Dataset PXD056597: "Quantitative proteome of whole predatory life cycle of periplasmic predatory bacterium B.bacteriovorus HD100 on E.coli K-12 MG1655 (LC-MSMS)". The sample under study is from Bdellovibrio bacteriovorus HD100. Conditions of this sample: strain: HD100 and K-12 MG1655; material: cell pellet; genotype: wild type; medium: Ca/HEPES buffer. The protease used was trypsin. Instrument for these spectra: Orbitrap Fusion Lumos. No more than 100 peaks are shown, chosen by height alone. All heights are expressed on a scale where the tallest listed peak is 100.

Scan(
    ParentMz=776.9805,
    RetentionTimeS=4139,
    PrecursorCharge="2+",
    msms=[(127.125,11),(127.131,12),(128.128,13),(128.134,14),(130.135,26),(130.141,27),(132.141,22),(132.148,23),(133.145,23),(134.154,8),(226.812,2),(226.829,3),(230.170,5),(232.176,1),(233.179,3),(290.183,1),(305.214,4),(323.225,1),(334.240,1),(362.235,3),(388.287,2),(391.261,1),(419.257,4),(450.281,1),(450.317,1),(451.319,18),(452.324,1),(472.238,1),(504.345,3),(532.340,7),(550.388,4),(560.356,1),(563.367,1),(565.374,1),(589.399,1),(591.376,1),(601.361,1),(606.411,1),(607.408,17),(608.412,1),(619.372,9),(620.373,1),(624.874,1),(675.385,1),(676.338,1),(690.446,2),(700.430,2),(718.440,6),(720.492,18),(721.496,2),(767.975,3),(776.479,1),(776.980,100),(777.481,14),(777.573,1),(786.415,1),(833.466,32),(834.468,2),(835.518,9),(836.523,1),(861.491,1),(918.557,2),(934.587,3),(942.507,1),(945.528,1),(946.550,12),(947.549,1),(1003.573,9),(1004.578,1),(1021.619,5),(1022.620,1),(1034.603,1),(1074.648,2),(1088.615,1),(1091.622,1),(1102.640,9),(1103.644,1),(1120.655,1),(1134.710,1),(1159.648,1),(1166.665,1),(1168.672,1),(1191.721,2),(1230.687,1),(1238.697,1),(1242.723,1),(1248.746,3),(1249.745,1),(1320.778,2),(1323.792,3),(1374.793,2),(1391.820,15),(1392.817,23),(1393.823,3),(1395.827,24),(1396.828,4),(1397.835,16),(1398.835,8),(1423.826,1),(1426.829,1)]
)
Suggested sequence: (+304.21)-GGLSVDIGVK(+304.21) (secure, 99%)
PTMs: a TMTpro tag on the N-terminus and a TMTpro tag on K10 | Chemical formula: C57[13C]14H123N13[15N]4O20 | Calculated mass: 1551.9481 Da | Intensity explained: 78% | Bonds covered: 9 of 9 | From protein: Small ribosomal subunit protein bS1 (rpsA, Q6MP05) | Protein's organism: Bdellovibrio bacteriovorus | Residues whose order the peaks leave open: none
Matched peaks: 451.319 = y1+, 550.388 = y2+, 607.408 = y3+, 720.492 = y4+, 835.518 = y5+, 934.587 = y6+, 1021.619 = y7+, 1134.710 = y8+, 1191.721 = y9+, 362.235 = b1+, 419.257 = b2+, 532.340 = b3+, 619.372 = b4+, 718.440 = b5+, 833.466 = b6+, 946.550 = b7+, 1003.573 = b8+, 1102.640 = b9+, 589.399 = y3-H2O+, 601.361 = b4-H2O+, 700.430 = b5-H2O+, 334.240 = a1+, 391.261 = a2+, 504.345 = a3+, 591.376 = a4+, 690.446 = a5+, 918.557 = a7+, 1074.648 = a9+, 767.975 = precursor-H2O++, 776.980 = precursor++, 305.214 = intact tag, 127.125 = reporter ion, 127.131 = reporter ion, 128.128 = reporter ion, 128.134 = reporter ion, 130.135 = reporter ion, 130.141 = reporter ion, 132.141 = reporter ion, 132.148 = reporter ion, 133.145 = reporter ion, 134.154 = reporter ion, 452.324 = y1+ isotope, 608.412 = y3+ isotope, 620.373 = b4+ isotope, 721.496 = y4+ isotope, 777.481 = precursor++ isotope, 834.468 = b6+ isotope, 836.523 = y5+ isotope, 947.549 = b7+ isotope, 1004.578 = b8+ isotope, 1022.620 = y7+ isotope, 1103.644 = b9+ isotope